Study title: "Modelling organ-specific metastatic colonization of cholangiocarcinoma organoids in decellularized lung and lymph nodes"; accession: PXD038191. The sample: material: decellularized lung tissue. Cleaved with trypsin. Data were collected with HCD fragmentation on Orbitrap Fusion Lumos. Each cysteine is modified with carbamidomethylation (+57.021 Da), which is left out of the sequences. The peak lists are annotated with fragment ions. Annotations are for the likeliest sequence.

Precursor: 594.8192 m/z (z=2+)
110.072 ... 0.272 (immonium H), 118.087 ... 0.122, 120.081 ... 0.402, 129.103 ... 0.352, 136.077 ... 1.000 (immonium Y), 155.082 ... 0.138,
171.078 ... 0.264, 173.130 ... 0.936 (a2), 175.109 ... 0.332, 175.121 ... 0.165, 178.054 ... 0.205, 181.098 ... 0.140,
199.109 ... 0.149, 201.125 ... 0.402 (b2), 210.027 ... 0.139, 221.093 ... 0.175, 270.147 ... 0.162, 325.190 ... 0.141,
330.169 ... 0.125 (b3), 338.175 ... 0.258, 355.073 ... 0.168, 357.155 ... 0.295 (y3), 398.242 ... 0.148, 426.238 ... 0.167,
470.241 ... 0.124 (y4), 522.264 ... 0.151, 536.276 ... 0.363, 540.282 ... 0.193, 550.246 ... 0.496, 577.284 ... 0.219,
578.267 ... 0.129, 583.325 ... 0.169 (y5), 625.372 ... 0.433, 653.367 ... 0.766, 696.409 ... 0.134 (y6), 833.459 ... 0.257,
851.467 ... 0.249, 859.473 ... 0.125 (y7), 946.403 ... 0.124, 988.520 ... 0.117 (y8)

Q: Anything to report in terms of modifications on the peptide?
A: Negative.

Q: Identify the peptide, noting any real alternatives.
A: SLEYLLLHSN
Confidence: firm, 99%

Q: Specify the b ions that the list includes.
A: b2 and b3.

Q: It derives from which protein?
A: Podocan (PODN, Q7Z5L7), residues 334 to 343.

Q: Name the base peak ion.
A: Assignment for m/z 136.077: immonium Y, i.e. the immonium ion of tyrosine.

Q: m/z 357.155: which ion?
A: Peak m/z 357.155 -> y3: the last 3 residues (HSN), charge 1+.